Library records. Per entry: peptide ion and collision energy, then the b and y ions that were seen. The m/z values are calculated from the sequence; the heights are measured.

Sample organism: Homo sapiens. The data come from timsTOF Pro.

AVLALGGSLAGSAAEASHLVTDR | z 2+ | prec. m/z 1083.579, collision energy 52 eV
• 284.1969(77) "b3+"
• 355.2340(69) "b4+"
• 391.1936(49) "y3+"
• 468.3181(100) "b5+"
• 490.2620(80) "y4+"
• 525.3395(59) "b6+"
• 582.3610(48) "b7+"
• 603.3461(31) "y5+"
• 669.3930(57) "b8+"
• 740.4050(77) "y6+"
• 782.4771(49) "b9+"
• 827.4370(24) "y7+"
• 853.5142(39) "b10+"
• 898.4741(43) "y8+"
• 910.5356(10) "b11+"
• 997.5677(24) "b12+"
• 1027.5167(51) "y9+"
• 1068.6047(26) "b13+"
• 1098.5538(34) "y10+"
• 1139.6418(32) "b14+"
• 1169.5909(62) "y11+"
• 1313.6444(37) "y13+"
• 1384.6815(23) "y14+"
• 1584.7976(8) "y16+"
• 1698.8406(18) "y18+"

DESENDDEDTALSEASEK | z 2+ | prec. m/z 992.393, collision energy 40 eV
• 461.1514(100) "b4+"
• 690.2213(59) "b6+"
• 805.2482(80) "b7+"
• 834.4203(39) "y8+"
• 1179.5376(86) "y11+"

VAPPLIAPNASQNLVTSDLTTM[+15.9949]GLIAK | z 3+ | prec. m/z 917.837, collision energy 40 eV
• 218.1499(10) "y2+"
• 331.2340(28) "y3+"
• 444.3181(23) "y4+"
• 478.3024(26) "b5+"
• 501.3395(36) "y5+"
• 591.3865(100) "b6+"
• 633.8341(6) "y12++"
• 648.3749(14) "y6+"
• 662.4236(40) "b7+"
• 683.3683(33) "y13++"
• 749.4226(23) "y7+"
• 759.4763(10) "b8+"
• 850.4703(20) "y8+"
• 860.9611(29) "y16++"
• 873.5193(13) "b9+"
• 963.5543(22) "y9+"
• 1031.5884(18) "b11+"
• 1045.5436(30) "y20++"
• 1078.5813(15) "y10+"
• 1081.0621(49) "y21++"
• 1137.6041(32) "y22++"
• 1165.6133(12) "y11+"
• 1194.1461(24) "y23++"
• 1266.6610(37) "y12+"
• 1365.7294(15) "y13+"
• 1386.7739(5) "b14+"

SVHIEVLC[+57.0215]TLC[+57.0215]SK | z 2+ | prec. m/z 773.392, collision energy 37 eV
• 324.1666(100) "b3+"
• 394.1755(54) "y3+"
• 437.2507(19) "b4+"
• 507.2596(16) "y4+"
• 566.2933(17) "b5+"
• 608.3073(25) "y5+"
• 665.3617(44) "b6+"
• 768.3379(34) "y6+"
• 778.4457(37) "b7+"
• 881.4219(36) "y7+"
• 938.4764(7) "b8+"
• 980.4904(27) "y8+"
• 1109.5330(60) "y9+"
• 1222.6171(25) "y10+"

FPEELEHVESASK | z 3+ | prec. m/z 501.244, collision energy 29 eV
• 234.1448(28) "y2+"
• 374.1711(43) "b3+"
• 379.1956(51) "y7++"
• 392.2140(27) "y4+"
• 441.7032(58) "b7++"
• 500.2589(41) "y9++"
• 503.2137(31) "b4+"
• 521.2566(68) "y5+"
• 555.7587(49) "b9++"
• 564.7802(49) "y10++"
• 599.2748(41) "b10++"
• 620.3250(100) "y6+"
• 629.3015(81) "y11++"
• 677.8279(59) "y12++"
• 678.3093(27) "b12++"
• 757.3839(46) "y7+"
• 886.4265(43) "y8+"
• 999.5106(29) "y9+"
• 1128.5531(54) "y10+"

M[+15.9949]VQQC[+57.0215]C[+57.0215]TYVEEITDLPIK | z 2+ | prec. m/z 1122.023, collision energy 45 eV
• 247.1111(69) "b2+"
• 357.2496(50) "y3+"
• 375.1697(100) "b3+"
• 470.3337(61) "y4+"
• 503.2282(72) "b4+"
• 663.2589(76) "b5+"
• 686.4083(11) "y6+"
• 924.3372(28) "b7+"
• 928.5350(26) "y8+"
• 1057.5775(12) "y9+"
• 1156.6460(74) "y10+"
• 1186.4690(30) "b9+"

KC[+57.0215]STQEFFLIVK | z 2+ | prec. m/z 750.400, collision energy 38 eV
• 246.1812(82) "y2+"
• 289.1329(100) "b2+"
• 376.1649(43) "b3+"
• 472.3493(49) "y4+"
• 605.2712(72) "b5+"
• 619.4178(77) "y5+"
• 734.3138(39) "b6+"
• 766.4861(92) "y6+"
• 881.3822(48) "b7+"
• 895.5287(38) "y7+"
• 1023.5873(85) "y8+"
• 1028.4506(16) "b8+"
• 1141.5347(34) "b9+"
• 1211.6670(16) "y10+"
• 1254.6188(36) "b10+"

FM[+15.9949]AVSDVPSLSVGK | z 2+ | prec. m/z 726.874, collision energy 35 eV
• 295.1111(79) "b2+"
• 366.1482(31) "b3+"
• 465.2166(60) "b4+"
• 667.2756(36) "b6+"
• 687.4036(100) "y7+"
• 766.3440(47) "b7+"
• 901.4989(72) "y9+"
• 950.4288(12) "b9+"
• 988.5309(74) "y10+"
• 1087.5994(54) "y11+"
• 1158.6365(25) "y12+"

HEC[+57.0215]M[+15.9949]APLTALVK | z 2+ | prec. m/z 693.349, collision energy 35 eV
• 246.1812(37) "y2+"
• 267.1088(97) "b2+"
• 359.2653(38) "y3+"
• 427.1394(40) "b3+"
• 430.3024(14) "y4+"
• 531.3501(36) "y5+"
• 574.1748(70) "b4+"
• 644.4341(49) "y6+"
• 645.2119(100) "b5+"
• 741.4869(53) "y7+"
• 812.5240(25) "y8+"
• 855.3488(8) "b7+"
• 956.3964(41) "b8+"
• 959.5594(18) "y9+"
• 1027.4336(32) "b9+"
• 1119.5901(21) "y10+"
• 1140.5176(38) "b10+"
• 1239.5861(7) "b11+"

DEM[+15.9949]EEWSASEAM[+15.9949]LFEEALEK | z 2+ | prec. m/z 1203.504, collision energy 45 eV
• 276.1554(65) "y2+"
• 389.2395(74) "y3+"
• 392.1122(69) "b3+"
• 460.2766(58) "y4+"
• 521.1548(58) "b4+"
• 589.3192(70) "y5+"
• 650.1974(78) "b5+"
• 718.3618(48) "y6+"
• 836.2767(52) "b6+"
• 865.4302(53) "y7+"
• 923.3087(100) "b7+"
• 978.5142(13) "y8+"
• 994.3458(50) "b8+"
• 1081.3779(24) "b9+"
• 1125.5497(39) "y9+"
• 1196.5868(25) "y10+"
• 1210.4205(14) "b10+"
• 1325.6294(46) "y11+"
• 1412.6614(51) "y12+"
• 1483.6985(31) "y13+"
• 1570.7305(10) "y14+"

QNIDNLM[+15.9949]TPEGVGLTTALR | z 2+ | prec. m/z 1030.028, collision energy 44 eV
• 243.1088(47) "b2+"
• 356.1928(58) "b3+"
• 359.2401(33) "y3+"
• 460.2878(48) "y4+"
• 471.2198(43) "b4+"
• 561.3355(38) "y5+"
• 585.2627(49) "b5+"
• 674.4196(45) "y6+"
• 698.3468(100) "b6+"
• 731.4410(62) "y7+"
• 830.5095(41) "y8+"
• 845.3822(33) "b7+"
• 887.5309(25) "y9+"
• 946.4299(51) "b8+"
• 1016.5735(54) "y10+"
• 1113.6262(40) "y11+"
• 1214.6740(37) "y12+"
• 1328.6151(30) "b12+"
• 1361.7094(9) "y13+"
• 1474.7933(8) "y14+"
• 1588.8363(38) "y15+"
• 1703.8633(8) "y16+"

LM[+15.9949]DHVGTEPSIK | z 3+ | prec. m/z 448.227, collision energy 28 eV
• 260.1969(73) "y2+"
• 347.2289(43) "y3+"
• 376.1537(66) "b3+"
• 444.2816(70) "y4+"
• 450.2000(26) "b8++"
• 484.2640(100) "y9++"
• 513.2126(88) "b4+"
• 541.7775(73) "y10++"
• 573.3243(53) "y5+"
• 612.2810(43) "b5+"
• 615.2952(63) "y11++"
• 669.3025(68) "b6+"
• 674.3719(68) "y6+"
• 731.3934(94) "y7+"
• 830.4618(95) "y8+"
• 899.3928(49) "b8+"
• 967.5208(40) "y9+"